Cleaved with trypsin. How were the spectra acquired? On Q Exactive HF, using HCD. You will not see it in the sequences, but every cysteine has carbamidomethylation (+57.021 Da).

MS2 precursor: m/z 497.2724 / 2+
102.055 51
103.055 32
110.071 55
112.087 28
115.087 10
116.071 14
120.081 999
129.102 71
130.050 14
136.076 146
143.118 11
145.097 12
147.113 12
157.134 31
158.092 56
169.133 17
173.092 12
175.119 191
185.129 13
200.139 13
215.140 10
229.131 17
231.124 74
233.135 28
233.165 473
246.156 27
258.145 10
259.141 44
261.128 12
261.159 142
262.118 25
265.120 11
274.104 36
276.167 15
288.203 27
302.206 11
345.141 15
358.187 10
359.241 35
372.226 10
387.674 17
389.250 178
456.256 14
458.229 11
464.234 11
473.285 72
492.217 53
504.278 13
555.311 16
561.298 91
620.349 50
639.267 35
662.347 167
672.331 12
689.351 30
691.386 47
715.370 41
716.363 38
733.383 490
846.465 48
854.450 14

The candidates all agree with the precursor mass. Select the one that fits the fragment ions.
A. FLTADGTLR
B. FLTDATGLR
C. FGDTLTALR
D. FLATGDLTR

(D)
Compare the matched b and y ions: 7 for A, 5 for B, 4 for C and 9 for D.

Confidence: confident, 99%
Peak labels: 120.081: immonium F; 733.383: y7; 233.165: a2; 175.119: y1; 389.250: y3; 662.347: y6; 261.159: b2; 561.298: y5; 158.092: y1-17; 846.465: y8; 259.141: y2-17; 715.370: y7-18; 716.363: y7-17; 274.104: internal TGD; 157.134: internal LA-28; 112.087: immonium R-17; 276.167: y2; 345.141: internal ATGD; 504.278: y4; 185.129: internal LA; 145.097: internal AT-28; 173.092: internal AT; 372.226: y3-17; 215.140: internal LT; 358.187: y7-18^2+